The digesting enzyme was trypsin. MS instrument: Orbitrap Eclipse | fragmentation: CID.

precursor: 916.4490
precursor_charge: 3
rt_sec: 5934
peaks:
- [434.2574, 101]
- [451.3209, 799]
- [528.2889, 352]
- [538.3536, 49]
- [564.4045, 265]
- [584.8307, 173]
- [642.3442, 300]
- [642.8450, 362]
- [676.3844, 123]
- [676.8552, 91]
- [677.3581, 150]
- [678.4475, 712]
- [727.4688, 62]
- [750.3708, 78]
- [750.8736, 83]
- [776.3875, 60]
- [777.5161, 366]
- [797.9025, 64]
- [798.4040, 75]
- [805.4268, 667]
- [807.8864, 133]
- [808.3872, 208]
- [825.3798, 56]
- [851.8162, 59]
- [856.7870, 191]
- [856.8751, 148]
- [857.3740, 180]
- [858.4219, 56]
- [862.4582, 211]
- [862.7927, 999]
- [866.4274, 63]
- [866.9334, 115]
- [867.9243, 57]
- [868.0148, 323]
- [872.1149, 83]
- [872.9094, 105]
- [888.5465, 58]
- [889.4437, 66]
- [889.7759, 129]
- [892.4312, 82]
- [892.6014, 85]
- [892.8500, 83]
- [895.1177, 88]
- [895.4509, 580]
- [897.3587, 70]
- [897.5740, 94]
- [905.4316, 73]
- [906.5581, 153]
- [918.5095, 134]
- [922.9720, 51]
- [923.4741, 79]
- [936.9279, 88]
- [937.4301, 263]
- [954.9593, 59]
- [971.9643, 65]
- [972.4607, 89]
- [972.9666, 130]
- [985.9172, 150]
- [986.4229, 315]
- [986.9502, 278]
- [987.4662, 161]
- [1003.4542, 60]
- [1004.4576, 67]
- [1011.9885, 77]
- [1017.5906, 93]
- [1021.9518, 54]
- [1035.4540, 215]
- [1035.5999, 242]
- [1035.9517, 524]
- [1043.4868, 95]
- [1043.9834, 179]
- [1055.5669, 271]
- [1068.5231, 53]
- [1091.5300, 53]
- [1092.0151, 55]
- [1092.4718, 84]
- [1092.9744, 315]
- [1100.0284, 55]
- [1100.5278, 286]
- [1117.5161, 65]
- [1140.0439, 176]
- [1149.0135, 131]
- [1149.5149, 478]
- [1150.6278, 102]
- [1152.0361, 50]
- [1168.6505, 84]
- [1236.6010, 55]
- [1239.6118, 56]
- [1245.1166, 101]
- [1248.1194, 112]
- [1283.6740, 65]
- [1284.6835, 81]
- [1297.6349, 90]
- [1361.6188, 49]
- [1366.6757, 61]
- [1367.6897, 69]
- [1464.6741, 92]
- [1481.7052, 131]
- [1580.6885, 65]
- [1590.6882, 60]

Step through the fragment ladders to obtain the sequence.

Precursor m/z 916.4490 at 3+ works out to 2746.325 Da neutral mass.

For the y series, read from the C-terminus and start from water plus a proton (19.018):
y1 451.3209: +432.3031 = K(+304.21)
y2 564.4045: +113.0836 = L/I
y3 678.4475: +114.0430 = N
y4 777.5161: +99.0686 = V
y5 906.5581: +129.0420 = E
y6 1035.5999: +129.0418 = E
y7 1150.6278: +115.0279 = D
y(n) 1464.6741: +314.0463 = unidentified residues
From the final y ion to the full peptide (MH+): 1282.66 = unidentified residues

b series, N-terminal end first, starting from the mass of a proton (1.007):
b1 434.2574: +433.2501 = E with the terminal +304.21
b3 676.3844: +242.1270 = a gap consistent with E + L/I
b4 805.4268: +129.0424 = E
b5 918.5095: +113.0827 = L/I
b6 1055.5669: +137.0574 = H
b7 1168.6505: +113.0836 = L/I
b8 1283.6740: +115.0235 = D

That gives (tmtpro)-E[242.1270 Da]ELHLD[314.0463 Da]DEEVNLK(tmtpro); these steps do not settle the rest. I and L are not distinguished.

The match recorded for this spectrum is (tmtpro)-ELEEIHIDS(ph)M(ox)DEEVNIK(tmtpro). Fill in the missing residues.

242.1270 Da is LE, whose residues add up to 242.127.
314.0463 Da is S(ph)M(ox), whose residues add up to 314.034.
Whole peptide: calculated 2746.327 Da, measured 2746.325.

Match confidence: very high, 99%
Assigned peaks:
- b1, 434.26
- y1, 451.32
- b6++, 528.29
- y2, 564.40
- b7++, 584.83
- b8++, 642.34
- b8++ isotope, 642.85
- b3, 676.38
- b9-H3PO4++, 676.86
- b9-H3PO4++ isotope, 677.36
- y3, 678.45
- b10-H3PO4++, 750.37
- b10-H3PO4++ isotope, 750.87
- y4, 777.52
- y11-H3PO4++, 797.90
- y11-H3PO4++ isotope, 798.40
- b4, 805.43
- b11-H3PO4++, 807.89
- b11-H3PO4++ isotope, 808.39
- b11++, 856.88
- b11++ isotope, 857.37
- y12-H3PO4++, 866.43
- y12-H3PO4++ isotope, 866.93
- y5-H2O, 888.55
- prec-CH4SO+++, 895.12
- y5, 906.56
- b5, 918.51
- y13-H3PO4++, 922.97
- y13-H3PO4++ isotope, 923.47
- b13-H3PO4++, 936.93
- y13++, 971.96
- y13++ isotope, 972.46
- y13++ 2nd isotope, 972.97
- b13++, 985.92
- b13++ isotope, 986.42
- y6-H2O, 1017.59
- b14++, 1035.45
- y6, 1035.60
- b14++ isotope, 1035.95
- b15-H3PO4++, 1043.49
- b15-H3PO4++ isotope, 1043.98
- b6, 1055.57
- b15++, 1092.47
- b16-H3PO4++, 1100.03
- b16++, 1149.01
- y7, 1150.63
- b7, 1168.65
- b8, 1283.67
- b8 isotope, 1284.68
- y9-H3PO4, 1366.68
- y9-H3PO4 isotope, 1367.69
- y9, 1464.67
- y10-H3PO4, 1481.71